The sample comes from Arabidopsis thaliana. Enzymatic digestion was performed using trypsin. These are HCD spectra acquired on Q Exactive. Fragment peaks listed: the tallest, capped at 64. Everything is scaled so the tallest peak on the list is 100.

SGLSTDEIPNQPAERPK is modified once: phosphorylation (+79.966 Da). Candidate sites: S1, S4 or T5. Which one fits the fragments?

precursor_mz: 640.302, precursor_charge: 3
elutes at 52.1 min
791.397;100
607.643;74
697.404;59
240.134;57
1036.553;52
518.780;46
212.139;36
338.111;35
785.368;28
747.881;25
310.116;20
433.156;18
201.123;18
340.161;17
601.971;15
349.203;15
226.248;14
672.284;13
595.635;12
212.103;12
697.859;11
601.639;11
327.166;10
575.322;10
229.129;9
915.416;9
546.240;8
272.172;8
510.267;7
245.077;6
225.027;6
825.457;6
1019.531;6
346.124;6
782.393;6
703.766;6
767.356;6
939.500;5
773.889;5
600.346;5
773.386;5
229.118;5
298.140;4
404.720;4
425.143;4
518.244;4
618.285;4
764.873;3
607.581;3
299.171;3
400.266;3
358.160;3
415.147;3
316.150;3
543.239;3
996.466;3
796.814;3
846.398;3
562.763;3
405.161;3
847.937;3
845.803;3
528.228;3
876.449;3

The residue carrying it is S1: S[+79.9663]GLSTDEIPNQPAERPK. The modification must be on S1, not on S4, to fit b2+ at 225.027, b3+ at 338.111 and y14++ at 791.397. Placement on S1 fits b3+ at 338.111, y13++ at 747.881 and y14++ at 791.397; placement on T5 does not.

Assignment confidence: 99%
Fragment annotation:
- y14++, 791.40
- precursor-H3PO4+++, 607.64
- y6+, 697.40
- b3-H3PO4+, 240.13
- y9+, 1036.55
- y9++, 518.78
- b3+, 338.11
- b8-H3PO4+, 785.37
- y13++, 747.88
- a3+, 310.12
- STDE internal, 433.16
- LS internal, 201.12
- PNQ internal, 340.16
- y6++, 349.20
- b7-H3PO4+, 672.28
- PN internal, 212.10
- b4-H3PO4+, 327.17
- y10++, 575.32
- y9-NH3++, 510.27
- DE internal, 245.08
- b2+, 225.03
- y7+, 825.46
- y9-NH3+, 1019.53
- TDE internal, 346.12
- y14-H2O++, 782.39
- y8+, 939.50
- y5+, 600.35
- PAE internal, 298.14
- y7-NH3++, 404.72
- b4+, 425.14
- y3+, 400.27
- DEI internal, 358.16
- b6-H3PO4+, 543.24
- b10-H3PO4+, 996.47
- y15++, 847.94
- y16++, 876.45